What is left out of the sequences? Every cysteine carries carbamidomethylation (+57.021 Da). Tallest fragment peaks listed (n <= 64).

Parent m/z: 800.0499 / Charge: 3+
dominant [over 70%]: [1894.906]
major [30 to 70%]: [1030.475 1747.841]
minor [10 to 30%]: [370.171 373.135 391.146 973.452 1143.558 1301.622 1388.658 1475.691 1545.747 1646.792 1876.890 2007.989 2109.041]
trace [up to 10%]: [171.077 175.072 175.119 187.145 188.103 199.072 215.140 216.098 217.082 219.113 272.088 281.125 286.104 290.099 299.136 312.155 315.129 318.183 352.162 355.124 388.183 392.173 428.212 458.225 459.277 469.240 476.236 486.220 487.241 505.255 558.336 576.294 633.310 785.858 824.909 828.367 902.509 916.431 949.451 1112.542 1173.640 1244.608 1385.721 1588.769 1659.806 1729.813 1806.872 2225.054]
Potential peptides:
1. SSDTIFTTCPDRDSSGIVGINR | 99%
Modifications: only the fixed ones
Chemical formula: C98H160N30O38S
Theoretical neutral mass: 2397.1231 Da
Explained intensity: 56%
Backbone bonds with an ion: 12 of 21
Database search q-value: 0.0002
Taxon: Verticillium dahliae
Neutral mass: 2397.128 Da
Peptide ends: one end was not made by the enzyme
Residues the ladder does not order: P10-D11, R12-D13, S14-I17, V18-N21
Identified fragments:
b2	175.072
y1	175.119
int. TI-CO	187.145
int. DT-H2O	199.072
int. TI	215.140
int. DT	217.082
b3-H2O	272.088
b3	290.099
b4-H2O	373.135
b4	391.146
b5-H2O	486.220
y5	558.336
y9	902.509
y20++	1112.542
y11	1173.640
y13	1385.721
y14	1545.747
y15	1646.792
y16-H2O	1729.813
y16	1747.841
y17-H2O	1876.890
y17	1894.906
y18	2007.989
y19	2109.041

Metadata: Origin (species): Verticillium dahliae JR2. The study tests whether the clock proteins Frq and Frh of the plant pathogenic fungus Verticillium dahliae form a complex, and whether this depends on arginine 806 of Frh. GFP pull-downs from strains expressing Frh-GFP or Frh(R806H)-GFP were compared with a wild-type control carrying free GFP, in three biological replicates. Sample conditions: strain: JR2; material: mycelium; medium: simulated xylem medium; time: 2 days; extract: GFP pull-down eluate. Proteolytic enzyme: trypsin. Acquired on Q Exactive HF. Fragment peaks have been charge-reduced to 1+ wherever their charge could be determined.